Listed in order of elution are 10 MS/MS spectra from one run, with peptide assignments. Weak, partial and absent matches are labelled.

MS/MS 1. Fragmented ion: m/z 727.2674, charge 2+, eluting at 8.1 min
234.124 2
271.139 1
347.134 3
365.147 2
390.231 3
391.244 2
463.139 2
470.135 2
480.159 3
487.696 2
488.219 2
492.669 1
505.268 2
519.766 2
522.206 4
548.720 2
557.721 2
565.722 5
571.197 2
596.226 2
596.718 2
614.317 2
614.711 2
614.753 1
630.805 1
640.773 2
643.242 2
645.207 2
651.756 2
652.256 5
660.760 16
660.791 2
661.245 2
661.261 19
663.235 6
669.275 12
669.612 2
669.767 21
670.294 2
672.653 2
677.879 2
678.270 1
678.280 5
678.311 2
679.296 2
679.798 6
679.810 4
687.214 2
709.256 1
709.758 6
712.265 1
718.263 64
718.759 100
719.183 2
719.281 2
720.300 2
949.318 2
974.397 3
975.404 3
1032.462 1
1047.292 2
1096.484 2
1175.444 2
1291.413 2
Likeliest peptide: QPSS(+79.97)PY(+79.97)EDKDK (0.98)
Monoisotopic mass: 1452.5211 Da
Share of listed intensity explained: 56%
Observed mass: 1452.520 Da
Interpreted peaks: 390.231: y3+ +KDK | 505.268: y4+ +D | 974.397: y7+ +PY(+79.97)E | 487.696: y7++ | 571.197: y8++ +S(+79.97) | 614.711: y9++ +S | 663.235: y10++ +P | 522.206: y8-H3PO4++ | 565.722: y9-H3PO4++ | 1047.292: b8-NH3+ | 645.207: b10-H2O++ | 678.280: prec-H3PO4++ | 718.263: prec-H2O++ | 718.759: prec-NH3++ | 470.135: int PY(+79.97)E | 975.404: y7+ isotope

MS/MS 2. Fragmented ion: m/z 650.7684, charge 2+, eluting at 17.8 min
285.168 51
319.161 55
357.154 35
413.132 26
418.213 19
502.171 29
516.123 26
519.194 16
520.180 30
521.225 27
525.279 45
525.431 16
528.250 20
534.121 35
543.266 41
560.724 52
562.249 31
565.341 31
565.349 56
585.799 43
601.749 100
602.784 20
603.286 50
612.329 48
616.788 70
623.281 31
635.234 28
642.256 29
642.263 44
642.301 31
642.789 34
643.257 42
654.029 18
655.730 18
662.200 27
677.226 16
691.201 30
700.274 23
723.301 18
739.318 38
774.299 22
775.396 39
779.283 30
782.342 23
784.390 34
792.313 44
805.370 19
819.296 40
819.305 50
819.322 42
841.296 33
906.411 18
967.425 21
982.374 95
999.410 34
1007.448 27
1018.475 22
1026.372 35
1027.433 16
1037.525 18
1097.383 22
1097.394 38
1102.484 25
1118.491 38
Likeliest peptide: KFY(+79.97)DANYDGK (0.90)
Monoisotopic mass: 1299.5173 Da
Share of listed intensity explained: 15%
Observed mass: 1299.522 Da
Interpreted peaks: 319.161: y3+ +DGK | 782.342: y7+ | 519.194: b3+ +KFY(+79.97) | 819.305: b6+ +DAN | 982.374: b7+ +Y | 1097.394: b8+ +D | 502.171: b3-NH3+ | 642.256: prec-NH3++

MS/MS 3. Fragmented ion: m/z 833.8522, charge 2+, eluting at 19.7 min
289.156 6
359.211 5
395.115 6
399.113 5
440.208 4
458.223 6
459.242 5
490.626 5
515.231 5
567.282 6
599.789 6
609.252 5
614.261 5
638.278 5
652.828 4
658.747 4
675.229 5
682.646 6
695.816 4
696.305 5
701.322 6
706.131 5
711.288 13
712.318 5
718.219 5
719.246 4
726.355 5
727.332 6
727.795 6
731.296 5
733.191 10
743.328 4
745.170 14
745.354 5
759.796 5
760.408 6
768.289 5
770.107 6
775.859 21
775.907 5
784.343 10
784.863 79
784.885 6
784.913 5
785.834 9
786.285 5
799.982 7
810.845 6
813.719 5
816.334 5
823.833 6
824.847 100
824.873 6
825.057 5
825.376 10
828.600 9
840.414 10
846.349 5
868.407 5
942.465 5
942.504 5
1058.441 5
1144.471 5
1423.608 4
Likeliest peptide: EDSNS(+79.97)LTLNHEAEK (0.25); EDS(+79.97)NSLTLNHEAEK (0.20); EDSNSLT(+79.97)LNHEAEK (0.15)
Observed mass: 1665.690 Da
Interpreted peaks (best match): 727.332: y6+ | 840.414: y7+ +L | 458.223: y4-H2O+ | 784.863: prec-H3PO4++ | 824.847: prec-H2O++

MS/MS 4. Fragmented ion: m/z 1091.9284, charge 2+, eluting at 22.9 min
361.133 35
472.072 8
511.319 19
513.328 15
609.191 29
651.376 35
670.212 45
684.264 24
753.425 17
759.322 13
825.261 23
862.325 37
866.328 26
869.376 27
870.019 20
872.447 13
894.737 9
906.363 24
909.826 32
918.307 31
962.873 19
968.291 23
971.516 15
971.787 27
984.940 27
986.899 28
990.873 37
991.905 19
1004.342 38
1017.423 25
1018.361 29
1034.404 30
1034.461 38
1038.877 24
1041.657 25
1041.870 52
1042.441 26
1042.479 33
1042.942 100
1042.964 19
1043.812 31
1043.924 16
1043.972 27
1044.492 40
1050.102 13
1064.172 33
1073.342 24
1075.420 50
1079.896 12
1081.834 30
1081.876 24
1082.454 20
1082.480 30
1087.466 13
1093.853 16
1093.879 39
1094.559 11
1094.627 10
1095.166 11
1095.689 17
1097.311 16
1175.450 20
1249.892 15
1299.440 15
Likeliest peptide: YRS(+79.97)QS(+79.97)GEDESMNQPGPIK (0.45); YRSQS(+79.97)GEDES(+79.97)MNQPGPIK (0.05); YRS(+79.97)QSGEDES(+79.97)MNQPGPIK (0.05)
Observed mass: 2181.842 Da
Interpreted peaks (best match): 511.319: y5+ | 753.425: y7+ +NQ | 971.516: y9+ +SM | 968.291: b7+ | 1042.942: prec-H3PO4++

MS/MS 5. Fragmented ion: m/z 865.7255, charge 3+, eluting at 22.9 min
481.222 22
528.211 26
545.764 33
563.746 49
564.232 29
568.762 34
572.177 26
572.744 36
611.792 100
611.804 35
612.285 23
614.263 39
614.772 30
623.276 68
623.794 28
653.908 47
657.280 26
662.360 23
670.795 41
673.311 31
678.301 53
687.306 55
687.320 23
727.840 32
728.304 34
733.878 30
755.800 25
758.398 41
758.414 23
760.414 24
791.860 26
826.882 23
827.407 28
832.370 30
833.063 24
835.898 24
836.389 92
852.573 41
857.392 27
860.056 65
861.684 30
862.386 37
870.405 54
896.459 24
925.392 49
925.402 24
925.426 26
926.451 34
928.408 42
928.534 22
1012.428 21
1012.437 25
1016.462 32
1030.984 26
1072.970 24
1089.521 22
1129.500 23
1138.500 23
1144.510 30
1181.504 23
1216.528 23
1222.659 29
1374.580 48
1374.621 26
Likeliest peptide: RDGEAQEAASETQPLSS(+79.97)PPTAASSK (0.75); RDGEAQEAASETQPLS(+79.97)SPPTAASSK (0.10)
Observed mass: 2594.155 Da
Interpreted peaks (best match): 758.398: y8+ | 925.402: y9+ +S(+79.97) | 1012.437: y10+ +S | 611.792: y12++ +PL | 857.392: b8+ | 928.408: b9+ +A | 572.744: b11++ +SE | 623.276: b12++ +T | 687.306: b13++ +Q | 835.898: b16++ +PLS | 1181.504: b23++ | 563.746: b11-H2O++ | 564.232: b11-NH3++ | 614.263: b12-H2O++ | 678.301: b13-H2O++ | 826.882: b16-H2O++ | 870.405: b17-H3PO4++ | 1129.500: b22-NH3++ | 1216.528: b24-NH3++ | 833.063: prec-H3PO4+++ | 860.056: prec-NH3+++

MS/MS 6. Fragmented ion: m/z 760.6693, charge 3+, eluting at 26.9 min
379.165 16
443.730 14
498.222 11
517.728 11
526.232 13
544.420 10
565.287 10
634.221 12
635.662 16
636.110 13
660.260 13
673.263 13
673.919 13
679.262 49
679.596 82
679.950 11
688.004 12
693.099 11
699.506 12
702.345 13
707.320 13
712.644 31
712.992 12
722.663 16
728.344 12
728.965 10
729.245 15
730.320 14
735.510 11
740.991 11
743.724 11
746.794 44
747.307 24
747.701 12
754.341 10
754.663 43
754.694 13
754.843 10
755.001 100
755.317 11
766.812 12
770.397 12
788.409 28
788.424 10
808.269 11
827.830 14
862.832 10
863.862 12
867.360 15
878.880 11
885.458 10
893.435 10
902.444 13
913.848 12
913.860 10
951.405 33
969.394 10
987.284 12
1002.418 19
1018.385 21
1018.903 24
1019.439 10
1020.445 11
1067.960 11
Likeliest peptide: GSPHPGVGVPTY(+79.97)Y(+79.97)NHPEALK (0.60)
Observed mass: 2278.986 Da
Interpreted peaks: 526.232: y8++ | 746.794: y11++ +PTY(+79.97) | 951.405: y16++ | 712.644: y18+++ +PH | 379.165: b4+ | 788.409: b9+ | 885.458: b10+ +P | 517.728: y8-NH3++ | 770.397: b9-H2O+ | 754.663: prec-H2O+++ | 755.001: prec-NH3+++

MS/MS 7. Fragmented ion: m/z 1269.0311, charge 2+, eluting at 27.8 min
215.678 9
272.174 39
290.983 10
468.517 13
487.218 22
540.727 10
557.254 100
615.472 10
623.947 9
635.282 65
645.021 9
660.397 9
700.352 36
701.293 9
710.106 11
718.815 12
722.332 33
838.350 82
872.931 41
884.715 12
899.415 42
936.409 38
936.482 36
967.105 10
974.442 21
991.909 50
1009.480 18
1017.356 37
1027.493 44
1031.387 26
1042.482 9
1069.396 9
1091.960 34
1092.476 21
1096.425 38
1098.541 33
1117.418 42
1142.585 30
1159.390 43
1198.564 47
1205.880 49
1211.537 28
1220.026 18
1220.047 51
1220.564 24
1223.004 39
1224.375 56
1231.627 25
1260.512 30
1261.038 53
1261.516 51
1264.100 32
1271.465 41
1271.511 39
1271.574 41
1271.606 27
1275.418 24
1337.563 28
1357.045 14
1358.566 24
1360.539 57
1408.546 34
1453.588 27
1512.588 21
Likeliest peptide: NLEEAAAAEQGGGC(+57.02)DQVDSS(+79.97)PVPR (0.55); NLEEAAAAEQGGGC(+57.02)DQVDS(+79.97)SPVPR (0.35)
Observed mass: 2536.048 Da
Interpreted peaks (best match): 272.174: y2+ +PR | 635.282: y5+ +S(+79.97)PV | 722.332: y6+ +S | 936.409: y8+ +VD | 1453.588: y13+ | 557.254: b5+ | 899.415: b9+ | 1358.566: b14+ | 1220.047: prec-H3PO4++ | 1260.512: prec-NH3++

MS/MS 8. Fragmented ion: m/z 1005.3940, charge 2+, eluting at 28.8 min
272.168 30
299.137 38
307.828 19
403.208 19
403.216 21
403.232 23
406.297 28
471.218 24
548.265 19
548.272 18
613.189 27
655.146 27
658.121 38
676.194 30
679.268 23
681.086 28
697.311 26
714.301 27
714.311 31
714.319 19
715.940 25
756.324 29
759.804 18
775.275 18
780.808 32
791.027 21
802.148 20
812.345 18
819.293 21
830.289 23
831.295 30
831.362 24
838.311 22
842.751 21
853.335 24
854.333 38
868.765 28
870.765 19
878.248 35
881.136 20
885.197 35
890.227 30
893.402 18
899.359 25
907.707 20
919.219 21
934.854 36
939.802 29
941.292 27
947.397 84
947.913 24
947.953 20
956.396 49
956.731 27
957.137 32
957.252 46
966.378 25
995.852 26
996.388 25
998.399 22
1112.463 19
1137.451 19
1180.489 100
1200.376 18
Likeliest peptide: SLNSSSSS(+79.97)PPSS(+79.97)PTMMPR (0.10); S(+79.97)LNSSSSSPPSS(+79.97)PTMMPR (0.10); SLNSSSS(+79.97)SPPSS(+79.97)PTMMPR (0.10); SLNSS(+79.97)SSSPPSS(+79.97)PTMMPR (0.05)
Observed mass: 2008.773 Da
Interpreted peaks (best match): 272.168: y2+ +PR | 403.208: y3+ +M | 899.359: y7+ | 1180.489: y10+ +PPS | 830.289: b8+ | 471.218: b5-H2O+ | 956.396: prec-H3PO4++ | 996.388: prec-H2O++

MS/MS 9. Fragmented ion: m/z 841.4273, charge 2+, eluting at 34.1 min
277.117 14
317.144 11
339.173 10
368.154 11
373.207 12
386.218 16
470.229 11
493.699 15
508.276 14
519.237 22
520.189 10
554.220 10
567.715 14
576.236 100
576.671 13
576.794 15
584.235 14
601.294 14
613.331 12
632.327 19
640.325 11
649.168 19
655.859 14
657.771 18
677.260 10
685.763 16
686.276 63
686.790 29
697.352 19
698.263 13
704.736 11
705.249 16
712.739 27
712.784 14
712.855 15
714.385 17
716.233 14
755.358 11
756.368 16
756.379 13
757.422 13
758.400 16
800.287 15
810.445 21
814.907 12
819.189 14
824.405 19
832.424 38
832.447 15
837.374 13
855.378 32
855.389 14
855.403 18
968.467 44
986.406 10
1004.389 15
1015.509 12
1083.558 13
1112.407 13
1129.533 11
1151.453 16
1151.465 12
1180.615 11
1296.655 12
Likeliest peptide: GISQTNLITTVT(+79.97)PEK (0.98)
Monoisotopic mass: 1680.8335 Da
Share of listed intensity explained: 26%
Observed mass: 1680.840 Da
Interpreted peaks: 373.207: y3+ +PEK | 554.220: y4+ +T(+79.97) | 855.389: y7+ +TTV | 968.467: y8+ +I | 1296.655: y11+ +TNL | 712.855: y12++ +Q | 756.368: y13++ +S | 601.294: b6+ | 714.385: b7+ +L | 757.422: y7-H3PO4+ | 837.374: y7-H2O+ | 640.325: y11-NH3++ | 470.229: b5-NH3+ | 697.352: b7-NH3+ | 810.445: b8-NH3+ | 832.424: prec-H2O++ | 317.144: int SQT

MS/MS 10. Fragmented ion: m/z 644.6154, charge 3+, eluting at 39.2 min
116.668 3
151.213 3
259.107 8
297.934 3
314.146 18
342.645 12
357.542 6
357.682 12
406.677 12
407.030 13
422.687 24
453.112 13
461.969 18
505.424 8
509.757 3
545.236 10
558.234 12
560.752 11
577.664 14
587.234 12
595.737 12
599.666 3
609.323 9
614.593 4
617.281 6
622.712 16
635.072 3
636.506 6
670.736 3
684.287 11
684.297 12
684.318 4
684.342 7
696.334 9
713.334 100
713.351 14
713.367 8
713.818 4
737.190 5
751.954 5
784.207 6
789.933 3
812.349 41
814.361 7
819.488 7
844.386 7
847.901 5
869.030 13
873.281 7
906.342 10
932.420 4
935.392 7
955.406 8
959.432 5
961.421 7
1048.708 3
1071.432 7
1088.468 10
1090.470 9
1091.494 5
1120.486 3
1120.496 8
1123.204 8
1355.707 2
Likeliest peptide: DRDPEAQFEMPY(+79.97)VVR (0.90)
Monoisotopic mass: 1930.8285 Da
Share of listed intensity explained: 39%
Observed mass: 1930.824 Da
Interpreted peaks: 713.334: y5+ | 844.386: y6+ +M | 422.687: y6++ | 1120.486: y8+ +FE | 560.752: y8++ | 684.297: b6+ | 342.645: b6++ | 812.349: b7+ +Q | 406.677: b7++ | 959.432: b8+ +F | 1088.468: b9+ +E | 955.406: y7-H2O+ | 1071.432: b9-NH3+

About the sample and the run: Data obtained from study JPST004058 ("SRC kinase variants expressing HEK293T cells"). The biological material was derived from Homo sapiens. enzyme=trypsin.